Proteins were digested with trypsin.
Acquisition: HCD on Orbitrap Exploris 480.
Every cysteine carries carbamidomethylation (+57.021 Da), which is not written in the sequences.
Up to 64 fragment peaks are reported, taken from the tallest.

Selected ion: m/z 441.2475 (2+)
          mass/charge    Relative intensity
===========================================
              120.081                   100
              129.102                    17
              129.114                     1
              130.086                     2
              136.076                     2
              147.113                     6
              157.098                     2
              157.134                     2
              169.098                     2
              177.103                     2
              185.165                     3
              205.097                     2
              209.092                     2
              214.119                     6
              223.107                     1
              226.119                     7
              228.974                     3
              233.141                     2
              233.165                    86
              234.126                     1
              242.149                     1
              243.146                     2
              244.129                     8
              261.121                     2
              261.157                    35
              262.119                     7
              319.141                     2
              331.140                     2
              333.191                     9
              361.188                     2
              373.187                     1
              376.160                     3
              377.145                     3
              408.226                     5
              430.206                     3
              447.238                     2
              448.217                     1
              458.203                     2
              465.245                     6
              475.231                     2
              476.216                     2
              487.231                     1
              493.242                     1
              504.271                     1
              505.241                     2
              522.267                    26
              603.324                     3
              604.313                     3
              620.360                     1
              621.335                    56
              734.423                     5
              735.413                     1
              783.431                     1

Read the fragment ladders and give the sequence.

For precursor m/z 441.2475 and charge 2+: neutral mass 880.480 Da.

Start at 19.018 (water plus a proton) and follow the y series from the C-terminus:
y1 147.113: +128.095 = K
y3 408.226: +261.113 = a gap consistent with F + N
y4 465.245: +57.019 = G
y5 522.267: +57.022 = G
y7 734.423: +212.156 = a gap consistent with L/I + V
Taking the last y ion from MH+ leaves 147.06 = F

The b series is read from the N-terminus and starts from a proton (1.007):
b2 261.157: +260.150 = a gap consistent with F + L/I
b(n) 621.335: +360.178 = a stretch that the mass alone does not identify
What is left from the last b ion to MH+ less water: 242.14 = a gap consistent with E + L/I, or K + N

The complement of y 734.423 lies 113.09 from b 261.157: L/I
The complement of y 522.267 lies 99.07 from b 261.157: V
The complement of y 408.226 lies 147.07 from b 621.335: F
The complement of y 147.113 lies 114.05 from b 621.335: N

The spectrum matches FIVGGFNK, whose calculated mass is 880.481 Da. Telling L from I takes more than these masses.

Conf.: 99%
Annotation:
120.081 immonium F
233.165 a2
621.335 b6
261.157 b2
522.267 y5
129.102 y1-18
244.129 y2-17
262.119 int FN
465.245 y4
214.119 int VGG
147.113 y1
408.226 y3
734.423 y7
376.160 int GGFN
604.313 y6-17
603.324 b6-18
361.188 int VGGF
505.241 y5-17
157.098 int VG
130.086 y1-17
205.097 int GF
243.146 b2-18
177.103 int GF-28
447.238 y4-18
319.141 int GFN
448.217 y4-17